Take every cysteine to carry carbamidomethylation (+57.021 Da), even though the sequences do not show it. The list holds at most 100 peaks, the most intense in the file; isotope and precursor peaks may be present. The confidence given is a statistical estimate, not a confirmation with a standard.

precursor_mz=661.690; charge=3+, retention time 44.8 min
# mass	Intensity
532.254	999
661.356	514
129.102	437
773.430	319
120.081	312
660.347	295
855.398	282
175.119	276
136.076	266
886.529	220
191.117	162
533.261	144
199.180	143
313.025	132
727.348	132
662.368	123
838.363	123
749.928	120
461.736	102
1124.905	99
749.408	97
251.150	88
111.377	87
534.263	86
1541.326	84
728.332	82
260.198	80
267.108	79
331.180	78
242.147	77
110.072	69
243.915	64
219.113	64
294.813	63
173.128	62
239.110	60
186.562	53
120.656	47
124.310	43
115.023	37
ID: AFEHLQQLELIKPMER isolated at M+1
Probability: 70%
Other candidates: AFEHLQ(+0.98)QLELIKPMER (15%)
Protein match: Origin recognition complex subunit 4 (ORC4, O43929); Protein positions: 375-390
Annotated peaks, assuming the first: Imm-H (110.07); Imm-F (120.08); y1 (175.12); a2 (191.12); b2 (219.11); internal HL (251.15); internal EH (267.11); y4 (532.25); y4 M+1 (533.26); y4 M+2 (534.26); prec+++ (661.36); y6 (773.43); y7 (886.53)

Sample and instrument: Species sampled: Homo sapiens. The proteins had been digested by trypsin. Ions fragmented via HCD.